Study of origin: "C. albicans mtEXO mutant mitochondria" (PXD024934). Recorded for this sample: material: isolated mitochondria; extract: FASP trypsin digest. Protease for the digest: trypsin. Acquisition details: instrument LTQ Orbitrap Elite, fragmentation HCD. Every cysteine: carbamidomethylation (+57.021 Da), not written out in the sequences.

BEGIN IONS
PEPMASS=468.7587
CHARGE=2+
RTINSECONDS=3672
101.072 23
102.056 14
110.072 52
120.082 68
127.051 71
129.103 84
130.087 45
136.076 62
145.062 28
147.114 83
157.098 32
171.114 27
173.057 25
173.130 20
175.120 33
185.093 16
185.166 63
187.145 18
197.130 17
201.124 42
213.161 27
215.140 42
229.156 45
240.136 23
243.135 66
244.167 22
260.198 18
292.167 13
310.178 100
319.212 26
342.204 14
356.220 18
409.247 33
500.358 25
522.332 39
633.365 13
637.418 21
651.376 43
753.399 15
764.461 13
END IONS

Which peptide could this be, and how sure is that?
GDLEIVYK
Match probability: 99%

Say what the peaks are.
102.06 is Imm-E | 129.10 is y(1)-H2O | 130.09 is y(1)-NH3 | 136.08 is Imm-Y | 145.06 is a(2) | 147.11 is y(1) | 173.06 is b(2) | 292.17 is y(2)-H2O | 310.18 is y(2) | 342.20 is int. EIV | 356.22 is int. LEI | 409.25 is y(3) | 522.33 is y(4) | 633.37 is y(5)-H2O | 651.38 is y(5) | 764.46 is y(6)

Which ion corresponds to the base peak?
The signal at m/z 310.178 is annotated y(2): the last 2 residues (YK), charge 1+.

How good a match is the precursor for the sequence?
The calculated m/z equals 468.7555; accordingly, the error equals +6.9 ppm.